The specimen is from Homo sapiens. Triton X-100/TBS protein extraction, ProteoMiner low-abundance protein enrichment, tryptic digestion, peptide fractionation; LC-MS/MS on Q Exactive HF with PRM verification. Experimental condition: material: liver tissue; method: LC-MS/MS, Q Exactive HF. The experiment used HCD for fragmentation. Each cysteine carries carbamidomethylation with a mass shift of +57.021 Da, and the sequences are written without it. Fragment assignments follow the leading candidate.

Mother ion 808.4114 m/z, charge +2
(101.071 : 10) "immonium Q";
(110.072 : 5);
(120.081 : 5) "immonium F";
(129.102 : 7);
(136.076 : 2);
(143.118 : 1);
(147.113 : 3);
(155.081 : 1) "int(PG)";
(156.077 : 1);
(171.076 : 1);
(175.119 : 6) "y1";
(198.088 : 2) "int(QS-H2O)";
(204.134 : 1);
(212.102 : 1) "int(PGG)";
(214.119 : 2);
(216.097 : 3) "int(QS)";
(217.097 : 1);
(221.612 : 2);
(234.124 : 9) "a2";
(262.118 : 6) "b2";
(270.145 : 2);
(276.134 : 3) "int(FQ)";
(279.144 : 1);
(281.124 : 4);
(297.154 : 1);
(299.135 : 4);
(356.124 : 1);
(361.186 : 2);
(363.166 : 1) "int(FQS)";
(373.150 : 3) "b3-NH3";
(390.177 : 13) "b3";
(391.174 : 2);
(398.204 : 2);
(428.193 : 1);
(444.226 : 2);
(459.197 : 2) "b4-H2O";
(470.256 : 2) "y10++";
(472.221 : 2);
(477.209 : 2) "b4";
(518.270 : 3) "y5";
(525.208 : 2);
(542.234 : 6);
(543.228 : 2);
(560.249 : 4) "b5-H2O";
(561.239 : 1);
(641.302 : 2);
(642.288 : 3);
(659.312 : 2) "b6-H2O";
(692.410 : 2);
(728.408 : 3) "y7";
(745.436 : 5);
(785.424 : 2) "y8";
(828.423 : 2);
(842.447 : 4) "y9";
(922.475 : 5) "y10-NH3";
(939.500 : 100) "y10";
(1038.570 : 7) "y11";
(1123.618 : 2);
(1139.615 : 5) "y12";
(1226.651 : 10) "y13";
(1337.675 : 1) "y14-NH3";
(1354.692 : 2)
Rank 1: NFQSTVPGGPIGGQTR (confidence 0.99)
Molecular formula: C69H110N22O23 | Theoretical neutral mass: 1614.8114 Da | Precursor mass error: -2.0 ppm | Intensity explained: 72% | Measured neutral mass: 1614.808 Da